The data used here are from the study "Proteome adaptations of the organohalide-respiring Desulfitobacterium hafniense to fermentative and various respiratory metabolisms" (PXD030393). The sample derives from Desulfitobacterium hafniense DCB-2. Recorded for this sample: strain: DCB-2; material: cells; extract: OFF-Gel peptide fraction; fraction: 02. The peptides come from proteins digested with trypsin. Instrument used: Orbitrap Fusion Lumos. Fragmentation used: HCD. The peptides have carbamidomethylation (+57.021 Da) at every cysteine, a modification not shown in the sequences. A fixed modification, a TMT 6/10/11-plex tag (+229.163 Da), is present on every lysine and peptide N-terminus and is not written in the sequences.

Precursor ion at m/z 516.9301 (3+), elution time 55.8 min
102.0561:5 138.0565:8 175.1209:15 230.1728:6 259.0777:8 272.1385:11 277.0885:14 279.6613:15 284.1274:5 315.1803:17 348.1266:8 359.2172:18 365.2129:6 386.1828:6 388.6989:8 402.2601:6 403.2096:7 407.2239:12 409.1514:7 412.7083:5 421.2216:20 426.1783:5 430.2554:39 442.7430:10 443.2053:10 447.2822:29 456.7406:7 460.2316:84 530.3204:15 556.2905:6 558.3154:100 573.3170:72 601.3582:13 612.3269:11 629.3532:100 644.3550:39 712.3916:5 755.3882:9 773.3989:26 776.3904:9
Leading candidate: EAQAM(ox)EALGNNR
Certainty: 99%
PTMs: oxidation on M5
Precursor error: +7.7 ppm
Explained intensity: 81%
Protein: Phage shock protein A, PspA (Dhaf_3317, B8G2I5)
Protein positions: 72-83
Stretches of unproven order: none
Interpreted peaks: Imm-E = 102.06 | y1 = 175.12 | cleaved tag = 230.17 | internal M(ox)E-H2O = 259.08 | y2-NH3 = 272.14 | internal M(ox)E = 277.09 | internal AM(ox)E = 348.13 | b1 = 359.22 | y3-NH3 = 386.18 | a2 = 402.26 | y3 = 403.21 | b2 = 430.26 | y4-NH3 = 443.21 | y4 = 460.23 | a3 = 530.32 | y5-NH3 = 556.29 | b3 = 558.32 | y5 = 573.32 | a4 = 601.36 | b4-NH3 = 612.33 | b4 = 629.35 | y6 = 644.36 | b5-CH4SO = 712.39 | y7-H2O = 755.39 | y7 = 773.40 | b5 = 776.39